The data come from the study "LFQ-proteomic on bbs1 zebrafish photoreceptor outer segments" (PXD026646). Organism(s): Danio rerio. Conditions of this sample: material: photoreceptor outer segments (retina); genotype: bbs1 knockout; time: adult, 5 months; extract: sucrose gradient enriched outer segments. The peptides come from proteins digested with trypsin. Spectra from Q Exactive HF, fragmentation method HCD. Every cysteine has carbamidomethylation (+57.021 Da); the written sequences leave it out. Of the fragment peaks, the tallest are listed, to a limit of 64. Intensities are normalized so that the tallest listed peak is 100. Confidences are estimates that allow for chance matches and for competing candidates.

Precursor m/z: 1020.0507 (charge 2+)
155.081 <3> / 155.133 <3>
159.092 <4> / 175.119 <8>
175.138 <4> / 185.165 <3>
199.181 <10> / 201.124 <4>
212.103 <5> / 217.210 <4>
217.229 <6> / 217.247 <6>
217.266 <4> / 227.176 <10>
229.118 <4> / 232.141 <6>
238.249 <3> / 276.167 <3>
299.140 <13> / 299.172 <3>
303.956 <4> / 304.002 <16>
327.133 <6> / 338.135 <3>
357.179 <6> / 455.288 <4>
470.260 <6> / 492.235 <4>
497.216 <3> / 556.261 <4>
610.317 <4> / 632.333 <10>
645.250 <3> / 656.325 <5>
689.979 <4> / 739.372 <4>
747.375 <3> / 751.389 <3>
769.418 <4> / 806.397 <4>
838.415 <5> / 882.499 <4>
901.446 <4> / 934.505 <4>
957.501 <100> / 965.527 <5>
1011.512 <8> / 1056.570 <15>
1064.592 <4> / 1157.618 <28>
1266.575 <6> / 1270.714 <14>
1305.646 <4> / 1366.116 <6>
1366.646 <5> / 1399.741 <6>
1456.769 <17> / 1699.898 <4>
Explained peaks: 175.119 (y1 +R) | 232.141 (y2 +G) | 632.333 (y6) | 957.501 (y9 +PLD) | 1056.570 (y10 +V) | 1157.618 (y11 +T) | 1270.714 (y12 +L) | 1399.741 (y13 +E) | 1456.769 (y14 +G) | 227.176 (b2 +LI) | 455.288 (b4 +LD) | 769.418 (b7 +QGE) | 882.499 (b8 +L) | 965.527 (b9-H2O) | 1064.592 (b10-H2O) | 199.181 (a2) | 201.124 (int(TV)) | 229.118 (int(LD)) | 357.179 (int(LDQ)) | 470.260 (int(ILDQ))
Putative peptide: LILDQGELTVPLDSALEGR
Match confidence: 0.99
Molecular formula: C89H151N23O31; Precursor error: -3.8 ppm; Share of listed intensity explained: 60%; Cleavages seen: 11 of 18; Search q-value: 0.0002; Protein: Uncharacterized protein isoform X1 (LOC100004582, A0AC58HZZ5); Position in protein: 323-341; Observed mass: 2038.087 Da